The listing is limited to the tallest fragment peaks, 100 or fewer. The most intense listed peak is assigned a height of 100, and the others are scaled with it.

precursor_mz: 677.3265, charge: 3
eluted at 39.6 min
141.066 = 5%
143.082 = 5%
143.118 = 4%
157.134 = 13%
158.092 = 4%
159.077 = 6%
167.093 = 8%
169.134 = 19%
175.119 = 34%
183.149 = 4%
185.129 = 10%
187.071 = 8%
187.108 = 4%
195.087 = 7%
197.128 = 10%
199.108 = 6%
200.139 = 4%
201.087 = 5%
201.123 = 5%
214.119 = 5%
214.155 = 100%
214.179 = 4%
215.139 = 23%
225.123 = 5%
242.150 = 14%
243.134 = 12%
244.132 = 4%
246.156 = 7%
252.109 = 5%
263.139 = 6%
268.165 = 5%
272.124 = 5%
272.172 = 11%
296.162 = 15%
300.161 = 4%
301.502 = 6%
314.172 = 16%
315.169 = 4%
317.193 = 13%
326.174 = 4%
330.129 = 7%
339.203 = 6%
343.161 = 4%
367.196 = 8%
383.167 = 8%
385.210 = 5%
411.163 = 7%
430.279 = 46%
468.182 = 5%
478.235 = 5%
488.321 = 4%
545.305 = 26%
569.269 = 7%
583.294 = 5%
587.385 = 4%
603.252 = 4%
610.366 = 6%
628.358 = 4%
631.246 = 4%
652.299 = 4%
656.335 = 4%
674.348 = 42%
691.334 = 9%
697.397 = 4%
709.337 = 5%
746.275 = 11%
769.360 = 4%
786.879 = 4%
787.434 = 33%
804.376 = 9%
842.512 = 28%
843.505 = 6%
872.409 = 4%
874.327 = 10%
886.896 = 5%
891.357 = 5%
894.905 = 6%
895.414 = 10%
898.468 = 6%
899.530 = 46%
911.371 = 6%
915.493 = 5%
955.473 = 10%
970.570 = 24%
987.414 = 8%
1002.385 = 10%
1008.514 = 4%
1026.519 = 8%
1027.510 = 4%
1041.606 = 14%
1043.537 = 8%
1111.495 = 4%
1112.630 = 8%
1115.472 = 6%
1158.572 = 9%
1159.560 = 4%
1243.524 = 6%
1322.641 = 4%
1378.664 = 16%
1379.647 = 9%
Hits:
1. [Carbamidomethyl]-AISEGHGYDQQLEDLAAR - 70%
Annotated peaks: 214.155 is a2, 430.279 is y4, 674.348 is y6, 175.119 is y1, 787.434 is y7, 545.305 is y5, 215.139 is int(LE-CO), 1378.664 is y12, 242.150 is b2, 317.193 is y3, 157.134 is int(LA-CO), 243.134 is int(LE), 185.129 is int(LA), 895.414 is y16^2 isotope, 1158.572 is y10, 1026.519 is y9-NH3, 1043.537 is y9, 187.071 is int(EG), 167.093 is int(GH-CO), 987.414 is b9, 246.156 is y2, 411.163 is int(SEGH), 195.087 is int(GH), 898.468 is y8-NH3, 1115.472 is b10, 159.077 is int(EG-CO), 1243.524 is b11, 894.905 is y16^2, 915.493 is y8, 225.123 is int(LE-H2O), 252.109 is int(GHG), 143.082 is int(AA), 385.210 is y7-H2O^2, 201.123 is int(IS), 709.337 is b7, 786.879 is y14^2, 158.092 is y1-NH3, 656.335 is y6-H2O, 652.299 is b6, 300.161 is y3-NH3

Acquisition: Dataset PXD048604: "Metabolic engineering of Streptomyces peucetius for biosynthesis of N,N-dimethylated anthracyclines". Sample origin: Streptomyces peucetius subsp. caesius. The protease here was trypsin. The instrument in this experiment was Q Exactive HF; ions were fragmented by HCD.